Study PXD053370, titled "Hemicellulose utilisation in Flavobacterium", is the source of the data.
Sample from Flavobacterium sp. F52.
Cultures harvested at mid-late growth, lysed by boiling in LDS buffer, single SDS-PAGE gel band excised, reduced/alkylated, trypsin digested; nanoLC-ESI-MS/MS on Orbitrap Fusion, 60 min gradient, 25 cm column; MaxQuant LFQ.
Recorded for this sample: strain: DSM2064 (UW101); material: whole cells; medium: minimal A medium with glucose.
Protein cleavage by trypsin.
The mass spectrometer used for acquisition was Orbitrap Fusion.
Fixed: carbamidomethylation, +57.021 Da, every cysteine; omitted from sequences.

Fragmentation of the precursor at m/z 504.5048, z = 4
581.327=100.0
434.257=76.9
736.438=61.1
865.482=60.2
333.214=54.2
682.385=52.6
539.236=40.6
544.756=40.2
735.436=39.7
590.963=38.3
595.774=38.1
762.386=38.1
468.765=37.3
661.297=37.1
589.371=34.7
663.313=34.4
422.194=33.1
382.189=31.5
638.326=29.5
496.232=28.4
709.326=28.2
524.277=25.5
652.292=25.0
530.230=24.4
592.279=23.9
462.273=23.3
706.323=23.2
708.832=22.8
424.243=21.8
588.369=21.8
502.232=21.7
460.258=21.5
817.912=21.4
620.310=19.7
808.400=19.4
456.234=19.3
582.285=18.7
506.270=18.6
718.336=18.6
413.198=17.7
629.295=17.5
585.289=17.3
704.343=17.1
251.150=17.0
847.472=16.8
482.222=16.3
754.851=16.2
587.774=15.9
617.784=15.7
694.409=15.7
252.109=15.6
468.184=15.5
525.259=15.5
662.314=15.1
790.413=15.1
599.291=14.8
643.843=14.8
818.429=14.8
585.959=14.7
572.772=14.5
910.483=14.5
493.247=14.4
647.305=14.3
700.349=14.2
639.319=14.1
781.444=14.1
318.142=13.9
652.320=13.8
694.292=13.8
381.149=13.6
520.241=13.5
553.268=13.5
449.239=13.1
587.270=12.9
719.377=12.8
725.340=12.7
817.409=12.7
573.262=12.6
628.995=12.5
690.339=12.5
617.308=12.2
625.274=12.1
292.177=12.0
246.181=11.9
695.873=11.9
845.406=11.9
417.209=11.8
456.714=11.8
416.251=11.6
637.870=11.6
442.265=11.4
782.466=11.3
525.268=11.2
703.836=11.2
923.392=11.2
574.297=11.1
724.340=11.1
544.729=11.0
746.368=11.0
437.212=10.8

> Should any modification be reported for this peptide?
No.

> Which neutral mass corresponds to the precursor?
Mass (neutral) 2013.990 Da, computed as (m/z − 1.00728) × 4.

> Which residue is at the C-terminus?
Lysine, written K.

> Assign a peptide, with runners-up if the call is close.
  MLHNESQKHESIFTSVK, high, 99%

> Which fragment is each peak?
ion	m/z
y2	246.181
y3	333.214
internal HNE	381.149
b3	382.189
y4-H2O	416.251
y4	434.257
internal SIFT	449.239
internal HNES	468.184
b4	496.232
y9(2+)	524.277
b9-NH3(2+)	544.756
b9(2+)	553.268
y5	581.327
y15(3+)	590.963
b10(2+)	617.784
b5	625.274
y11-NH3(2+)	643.843
b11-H2O(2+)	652.292
b11(2+)	661.297
b6-H2O	694.292
y6	694.409
y12(2+)	695.873
b12-H2O(2+)	708.832
b12-NH3(2+)	709.326
y7	781.444
y14-H2O(2+)	808.400
y14(2+)	817.409
y14(2+)+i	817.912
y8	910.483

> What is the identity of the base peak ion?
At m/z 581.327: y5, corresponding to the last 5 residues (FTSVK), charge 1+.

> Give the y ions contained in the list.
y2, y3, y4, y5, y6, y7, y8, y9, y12, y14 and y15.

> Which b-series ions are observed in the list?
b3, b4, b5, b9, b10 and b11.

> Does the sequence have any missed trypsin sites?
The chain stayed uncut after K8, which makes 1.